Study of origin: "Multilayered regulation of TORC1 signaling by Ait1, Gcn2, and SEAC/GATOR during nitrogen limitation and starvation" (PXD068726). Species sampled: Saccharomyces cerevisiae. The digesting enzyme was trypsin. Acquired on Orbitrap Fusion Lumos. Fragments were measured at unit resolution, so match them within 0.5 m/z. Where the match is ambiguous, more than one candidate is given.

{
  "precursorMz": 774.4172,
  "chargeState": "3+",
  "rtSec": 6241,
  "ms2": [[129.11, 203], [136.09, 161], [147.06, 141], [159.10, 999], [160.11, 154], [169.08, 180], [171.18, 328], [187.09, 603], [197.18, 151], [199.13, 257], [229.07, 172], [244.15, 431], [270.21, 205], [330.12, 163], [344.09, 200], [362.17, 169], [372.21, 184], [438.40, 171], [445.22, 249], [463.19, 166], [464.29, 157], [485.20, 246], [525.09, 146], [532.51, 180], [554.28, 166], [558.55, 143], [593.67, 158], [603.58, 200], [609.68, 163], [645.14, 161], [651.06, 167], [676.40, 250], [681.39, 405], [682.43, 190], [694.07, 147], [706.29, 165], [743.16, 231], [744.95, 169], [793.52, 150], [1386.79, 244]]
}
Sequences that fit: {"SVTSPTYTPVALQNT[Phospho]PVLKPK": "98%"}
Modified residues: phosphorylation on T15
Formula: C102H170N25O34P
Calculated monoisotopic mass: 2320.2080 Da
Precursor error: +9.4 ppm
Explained intensity: 53%
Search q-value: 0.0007
Source protein: Protein ECM25 (ECM25, P32525)
Location: 408-428
Species: Saccharomyces cerevisiae
Measured neutral mass: 2320.230 Da
Residues whose order the peaks leave open: S1-V2, T3-Y7, P9-V10, A11-T15, P16-V17
Interpreted peaks:
147.06 → y1
244.15 → y2
372.21 → y3
485.20 → y4
681.39 → y6
645.14 → y11²⁺
743.16 → y13²⁺
793.52 → y14²⁺
187.09 → b2
129.11 → y1-H2O
1386.79 → y13-H3PO4
169.08 → b2-H2O
159.10 → a2
463.19 → y12³⁺ or y13-H3PO4³⁺
609.68 → y10²⁺ or b12²⁺
136.09 → Y immonium
682.43 → y6 M+1